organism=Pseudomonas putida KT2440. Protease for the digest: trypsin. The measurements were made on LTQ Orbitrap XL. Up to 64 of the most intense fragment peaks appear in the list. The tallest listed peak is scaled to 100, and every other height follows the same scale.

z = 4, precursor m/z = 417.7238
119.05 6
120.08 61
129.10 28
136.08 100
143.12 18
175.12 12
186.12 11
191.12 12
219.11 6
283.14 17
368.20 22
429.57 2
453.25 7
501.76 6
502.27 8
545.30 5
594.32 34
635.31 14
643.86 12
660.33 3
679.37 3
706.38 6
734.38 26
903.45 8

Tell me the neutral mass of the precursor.
1666.866 Da [(m/z − 1.00728) × 4].

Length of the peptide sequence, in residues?
It contains 14 residues.

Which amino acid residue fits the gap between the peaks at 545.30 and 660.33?
It works out to 115.03, which fits aspartate (D) (residue mass 115.03).

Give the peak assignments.
y1 +R (175.12) | y4 +QIE (545.30) | y5 +D (660.33) | y7 +DK (903.45) | y8++ +V (501.76) | y10++ +GK (594.32) | y11++ +V (643.86) | y11+++ (429.57) | y12++ +A (679.37) | y12+++ (453.25) | y13+++ +F (502.27) | a2 (283.14) | int GK (186.12) | int FA-CO (191.12) | int FA (219.11) | immonium F (120.08) | immonium Y (136.08)

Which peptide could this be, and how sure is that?
YFAVGKVDKDQIER
Posterior probability: 99%
Close rivals: none close

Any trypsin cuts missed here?
2 missed, following K6 and K9.